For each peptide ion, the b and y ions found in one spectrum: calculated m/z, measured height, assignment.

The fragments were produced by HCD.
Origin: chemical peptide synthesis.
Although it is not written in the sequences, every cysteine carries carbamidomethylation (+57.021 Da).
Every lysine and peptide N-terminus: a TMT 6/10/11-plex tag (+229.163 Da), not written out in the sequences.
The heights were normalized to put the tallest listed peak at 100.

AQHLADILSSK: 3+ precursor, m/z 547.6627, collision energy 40
283.666 = 44 <b3^2>
301.207 = 4 <b1>
340.208 = 22 <b4^2>
375.727 = 14 <b5^2>
376.276 = 11 <y1>
429.266 = 27 <b2>
433.240 = 100 <b6^2>
463.308 = 14 <y2>
489.782 = 2 <b7^2>
550.340 = 37 <y3>
566.325 = 30 <b3>
663.424 = 16 <y4>
679.409 = 2 <b4>
776.508 = 3 <y5>
865.473 = 5 <b6>
891.535 = 3 <y6>
962.572 = 3 <y7>

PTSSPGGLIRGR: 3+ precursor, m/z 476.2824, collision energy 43
175.119 = 100 <y1>
232.140 = 27 <y2>
251.166 = 5 <y4^2>
307.708 = 3 <y5^2>
336.219 = 3 <y6^2>
364.730 = 3 <y7^2>
388.242 = 4 <y3>
413.256 = 40 <y8^2>
428.271 = 28 <b2>
456.772 = 15 <y9^2>
500.288 = 10 <y10^2>
501.326 = 5 <y4>
515.303 = 49 <b3>
550.812 = 11 <y11^2>
602.335 = 51 <b4>
614.410 = 3 <y5>
671.431 = 4 <y6>
728.453 = 7 <y7>
813.430 = 15 <b7>
825.505 = 21 <y8>
912.537 = 4 <y9>
926.514 = 6 <b8>
999.569 = 7 <y10>
1100.617 = 4 <y11>

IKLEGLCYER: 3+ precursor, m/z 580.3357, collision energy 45
175.119 = 100 <y1>
304.162 = 7 <y2>
343.254 = 27 <b1>
350.760 = 20 <b2^2>
407.302 = 14 <b3^2>
467.225 = 10 <y3>
471.823 = 39 <b4^2>
500.334 = 74 <b5^2>
556.876 = 25 <b6^2>
627.255 = 13 <y4>
636.891 = 10 <b7^2>
698.876 = 11 <y9^2>
700.512 = 4 <b2>
740.340 = 5 <y5>
782.944 = 4 <b9^2>
797.361 = 44 <y6>
813.596 = 2 <b3>
926.404 = 18 <y7>
942.639 = 3 <b4>
999.660 = 9 <b5>
1039.488 = 19 <y8>
1112.744 = 3 <b6>

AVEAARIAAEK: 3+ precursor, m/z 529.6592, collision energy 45
253.163 = 3 <y2^2>
301.207 = 84 <b1>
324.200 = 6 <y4^2>
376.276 = 85 <y1>
400.276 = 56 <b2>
414.250 = 46 <b6^2>
458.793 = 4 <y6^2>
470.793 = 3 <b7^2>
494.311 = 4 <y7^2>
505.318 = 43 <y2>
506.311 = 14 <b8^2>
529.318 = 100 <b3>
529.830 = 26 <y8^2>
541.830 = 4 <b9^2>
576.355 = 60 <y3>
594.351 = 9 <y9^2>
600.355 = 82 <b4>
606.351 = 11 <b10^2>
643.885 = 11 <y10^2>
647.393 = 68 <y4>
671.393 = 32 <b5>
760.477 = 25 <y5>
827.494 = 1 <b6>